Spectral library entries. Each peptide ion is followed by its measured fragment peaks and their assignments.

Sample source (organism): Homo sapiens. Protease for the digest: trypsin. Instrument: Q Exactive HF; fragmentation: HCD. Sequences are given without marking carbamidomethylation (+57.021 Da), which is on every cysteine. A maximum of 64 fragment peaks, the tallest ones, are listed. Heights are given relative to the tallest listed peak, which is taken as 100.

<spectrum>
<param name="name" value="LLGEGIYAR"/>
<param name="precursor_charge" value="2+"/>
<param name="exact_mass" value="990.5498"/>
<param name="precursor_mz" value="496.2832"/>
<MZ>101.071 102.055 104.053 110.072 120.081 129.102 130.086 136.076 143.118 147.113 157.133 166.062 169.097 171.077 171.113 173.129 175.072 175.119 183.113 183.150 189.088 197.128 199.180 200.140 201.123 213.086 217.082 217.134 223.108 227.175 229.119 233.165 249.159 260.196 273.135 274.186 284.102 284.194 301.129 312.658 390.202 392.193 409.218 422.204 431.671 436.195 464.702 493.709 552.279 563.261 579.325 624.309 677.307 681.334 682.338 694.296 708.367 730.352 732.348 746.329 748.364 762.411 765.390 878.474</MZ>
<RelativeIntensity>6 7 8 40 40 27 14 34 11 23 5 5 8 7 9 23 5 35 6 7 5 6 94 5 19 6 7 11 6 22 6 11 6 5 8 7 6 7 20 7 5 6 8 5 5 6 9 8 5 10 28 14 8 10 15 7 7 5 6 6 5 6 100 16</RelativeIntensity>
<ann>"" "imm. E" "" "" "" "" "" "imm. Y" "LG-CO internal" "" "" "" "" "" "LG internal" "" "" "y1" "" "" "" "" "a2" "" "" "" "" "" "" "b2" "" "" "" "" "" "" "" "b3" "" "" "" "y3-NH3" "y3" "" "" "" "" "" "" "" "y5" "" "" "" "" "" "y6" "" "" "" "y7-NH3" "" "y7" "y8"</ann>
</spectrum>
Certainty: very strong

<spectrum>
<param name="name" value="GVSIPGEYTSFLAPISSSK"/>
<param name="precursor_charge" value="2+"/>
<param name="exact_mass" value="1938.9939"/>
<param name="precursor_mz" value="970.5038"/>
<MZ>101.072 110.072 120.081 129.102 130.086 131.070 136.075 147.101 147.113 149.081 155.081 155.118 157.097 159.090 173.128 175.120 186.123 197.127 199.107 201.123 203.127 226.118 228.134 234.144 244.129 244.163 256.128 284.124 294.181 311.207 321.179 329.218 339.203 357.216 408.208 419.188 447.187 530.224 548.233 618.346 689.383 729.391 783.397 792.400 802.467 849.430 853.349 871.352 876.447 895.415 948.440 949.546 952.397 953.431 966.457 1036.568 1039.523 1137.615 1205.603 1244.657 1300.678 1301.665 1486.750 1583.795</MZ>
<RelativeIntensity>7 7 22 35 10 10 24 27 12 8 18 7 40 7 29 10 7 7 11 11 7 92 6 8 100 9 6 39 10 36 11 17 50 7 21 9 24 10 12 87 45 13 11 61 21 9 9 8 8 10 9 13 10 9 16 25 7 21 7 8 13 13 8 56</RelativeIntensity>
<ann>"" "" "imm. F" "a2" "y1-NH3" "" "imm. Y" "" "y1" "" "PG internal" "" "b2" "" "SI-CO internal" "" "" "" "" "SI internal" "" "b3-H2O" "" "y2" "b3" "" "" "PGE internal" "" "" "y3" "a4" "b4-H2O" "b4" "y4" "" "PGEY internal" "" "PGEYT internal" "y6" "y7" "" "y15-H2O^2" "y15^2" "y8" "" "" "" "" "" "" "" "" "" "" "y10" "" "y11" "" "" "y12" "" "y14" "y15"</ann>
</spectrum>
Certainty: very strong

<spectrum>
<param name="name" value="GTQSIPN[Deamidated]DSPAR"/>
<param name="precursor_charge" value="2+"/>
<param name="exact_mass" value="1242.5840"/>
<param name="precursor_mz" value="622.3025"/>
<MZ>101.071 110.072 129.102 141.066 147.113 158.092 167.094 175.119 185.128 195.089 198.087 201.123 222.087 223.108 224.114 235.082 239.114 240.095 252.109 257.124 267.109 269.124 276.065 287.134 292.130 306.159 313.186 323.171 338.144 339.081 341.180 350.111 356.156 364.125 368.155 374.168 379.176 381.151 430.241 434.207 441.247 451.233 459.257 469.240 545.268 558.260 564.758 569.749 571.768 595.751 604.275 604.322 604.754 613.268 660.294 733.364 739.334 757.347 862.408 876.428 957.463 991.450 1004.479 1005.470</MZ>
<RelativeIntensity>20 18 16 7 7 6 5 22 5 8 9 5 5 10 5 23 31 5 33 6 6 9 5 5 5 14 5 6 5 5 5 7 27 5 9 11 6 8 23 8 8 5 6 9 23 7 9 4 7 7 5 5 14 15 8 5 5 100 17 9 6 23 6 16</RelativeIntensity>
<ann>"imm. Q" "" "" "b2-H2O" "" "y1-NH3" "" "y1" "" "" "" "" "" "" "" "" "" "" "" "" "" "b3-H2O" "" "b3" "" "" "" "" "" "" "" "" "b4-H2O" "" "" "b4" "y7^2" "" "y4" "" "" "" "" "b5-H2O" "y5" "" "" "" "" "" "" "" "" "" "y6" "" "y7-H2O" "y7" "" "" "y9" "" "" ""</ann>
</spectrum>
Certainty: very strong

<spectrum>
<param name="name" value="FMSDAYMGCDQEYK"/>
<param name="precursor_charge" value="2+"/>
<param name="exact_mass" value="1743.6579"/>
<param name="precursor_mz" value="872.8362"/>
<MZ>101.071 104.053 120.081 126.055 129.102 130.086 136.075 138.055 141.102 147.113 168.065 169.097 175.118 183.149 186.075 186.123 203.066 203.117 204.087 214.119 219.112 221.593 228.133 249.159 251.121 258.144 262.139 274.103 276.155 279.115 285.155 310.176 316.167 340.187 366.144 379.232 387.200 405.213 421.171 437.170 481.173 486.291 508.275 567.276 599.299 636.353 654.383 682.298 726.354 727.366 842.335 855.414 874.439 899.351 1005.495 1030.397 1153.490 1193.461 1240.517 1241.532 1264.498 1339.592 1466.550 1467.572</MZ>
<RelativeIntensity>16 7 34 16 14 8 18 23 6 16 11 17 13 7 10 28 8 69 25 15 8 7 9 8 73 11 6 26 11 27 7 15 13 14 9 8 15 17 8 7 7 100 10 11 8 9 79 7 7 8 8 11 13 44 7 36 21 21 9 9 11 6 17 13</RelativeIntensity>
<ann>"imm. Q" "imm. M" "imm. F" "" "y1-H2O" "y1-NH3" "imm. Y" "" "" "y1" "" "" "" "" "" "" "" "" "" "" "" "" "" "" "a2" "" "" "SDA internal" "" "b2" "" "y2" "" "" "b3" "" "" "" "QEY internal" "" "b4" "" "" "y4" "" "" "" "y5" "" "" "y6" "" "" "y7" "" "y8" "" "y9" "" "" "y10" "" "y12" ""</ann>
</spectrum>
Certainty: very strong